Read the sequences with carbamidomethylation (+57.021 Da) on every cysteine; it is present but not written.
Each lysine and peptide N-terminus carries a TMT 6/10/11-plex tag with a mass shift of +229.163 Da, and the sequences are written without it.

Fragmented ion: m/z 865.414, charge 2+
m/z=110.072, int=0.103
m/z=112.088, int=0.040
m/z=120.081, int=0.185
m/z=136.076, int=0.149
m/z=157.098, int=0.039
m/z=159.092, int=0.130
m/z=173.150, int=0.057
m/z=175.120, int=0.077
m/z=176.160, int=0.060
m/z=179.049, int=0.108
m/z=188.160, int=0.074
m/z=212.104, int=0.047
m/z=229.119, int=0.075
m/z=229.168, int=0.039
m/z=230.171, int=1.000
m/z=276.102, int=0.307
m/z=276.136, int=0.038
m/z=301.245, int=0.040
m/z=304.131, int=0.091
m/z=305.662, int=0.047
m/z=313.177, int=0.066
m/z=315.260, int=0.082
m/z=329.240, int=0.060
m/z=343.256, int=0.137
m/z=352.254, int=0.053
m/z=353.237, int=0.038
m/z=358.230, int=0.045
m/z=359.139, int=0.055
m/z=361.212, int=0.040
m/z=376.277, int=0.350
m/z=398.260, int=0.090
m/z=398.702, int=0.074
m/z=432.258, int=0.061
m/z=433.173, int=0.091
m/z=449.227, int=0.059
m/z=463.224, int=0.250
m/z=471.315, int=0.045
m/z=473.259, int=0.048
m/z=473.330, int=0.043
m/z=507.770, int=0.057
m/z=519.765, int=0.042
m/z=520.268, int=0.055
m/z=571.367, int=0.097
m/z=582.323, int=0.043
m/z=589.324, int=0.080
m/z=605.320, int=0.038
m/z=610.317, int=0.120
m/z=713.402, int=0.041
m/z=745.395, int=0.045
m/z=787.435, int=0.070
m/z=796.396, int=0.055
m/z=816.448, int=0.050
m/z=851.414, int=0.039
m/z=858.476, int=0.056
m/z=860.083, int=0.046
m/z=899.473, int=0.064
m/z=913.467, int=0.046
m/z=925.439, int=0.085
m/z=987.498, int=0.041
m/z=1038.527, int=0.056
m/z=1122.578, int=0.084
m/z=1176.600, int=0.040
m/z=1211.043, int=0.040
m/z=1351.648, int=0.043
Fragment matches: y1 179.049, y2 276.102, b3 473.259, b4 610.317, b5 796.396, b6 925.439, b6++ 463.224, b7 1038.527, b7++ 519.765, y3-CH4SO 359.139, a4 582.323, H immonium 110.072, W immonium 159.092, intact tag 230.171
Leading candidate: GEGHWEILGVM[Oxidation]PC
P(correct): 99%
Chemical formula: C73[13C]4H117N18[15N]O22S2 | Theoretical neutral mass: 1728.8167 Da | Matched intensity: 41% | Cleavages seen: 7 of 12 | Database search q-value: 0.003 | Neutral mass: 1728.813 Da | Peptide ends: one end was not made by the enzyme | Stretches of unproven order: G1-G3, L8-M11

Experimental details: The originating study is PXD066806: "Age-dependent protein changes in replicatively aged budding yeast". Sample origin: Saccharomyces cerevisiae. Sample conditions: strain: BY4743 (diploid); material: isolated nuclei. The enzyme used for digestion was trypsin. Acquired on Q Exactive.